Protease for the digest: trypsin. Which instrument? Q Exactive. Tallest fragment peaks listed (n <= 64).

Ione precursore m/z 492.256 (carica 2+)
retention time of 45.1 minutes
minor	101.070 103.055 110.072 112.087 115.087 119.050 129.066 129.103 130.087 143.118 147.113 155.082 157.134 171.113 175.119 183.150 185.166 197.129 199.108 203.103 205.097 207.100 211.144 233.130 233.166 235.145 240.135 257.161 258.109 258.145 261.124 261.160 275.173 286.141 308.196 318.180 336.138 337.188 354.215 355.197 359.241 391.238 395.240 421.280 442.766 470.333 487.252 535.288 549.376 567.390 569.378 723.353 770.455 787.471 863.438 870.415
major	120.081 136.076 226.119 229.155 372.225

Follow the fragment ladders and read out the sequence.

Neutral precursor mass: 982.497 Da, from m/z 492.256 at charge 2+.

From a start of water plus a proton (19.018), the y ions read from the C-terminal end:
y1 147.113: +128.095 = K
y2 275.173: +128.060 = Q
y3 372.225: +97.052 = P
y4 535.288: +163.063 = Y
y6 723.353: +188.065 = a gap consistent with G + M, or S + T
y7 870.415: +147.062 = F
Between the last y ion and the whole peptide (MH+): 113.09 = L/I

b series from the N-terminal end, starting value H+ (1.007):
b2 261.160: +260.153 = a gap consistent with F + L/I
b3 318.180: +57.020 = G

From b 318.180, y 535.288 and the neutral mass: 131.04 = M

The match is the peptide IFGMYPQK. Its calculated mass is 982.495 Da. Note that the steps do not separate L from I.

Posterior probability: 99%
Peak identities:
m/z 147.113: y(1)
m/z 275.173: y(2)
m/z 372.225: y(3)
m/z 535.288: y(4)
m/z 723.353: y(6)
m/z 870.415: y(7)
m/z 261.160: b(2)
m/z 318.180: b(3)
m/z 129.103: y(1)-18
m/z 130.087: y(1)-17
m/z 257.161: y(2)-18
m/z 258.145: y(2)-17
m/z 354.215: y(3)-18
m/z 355.197: y(3)-17
m/z 233.166: a(2)
m/z 205.097: internal-FG
m/z 226.119: internal-PQ
m/z 233.130: internal-YP-28
m/z 261.124: internal-YP
m/z 336.138: internal-FGM
m/z 101.070: immonium Q
m/z 120.081: immonium F
m/z 136.076: immonium Y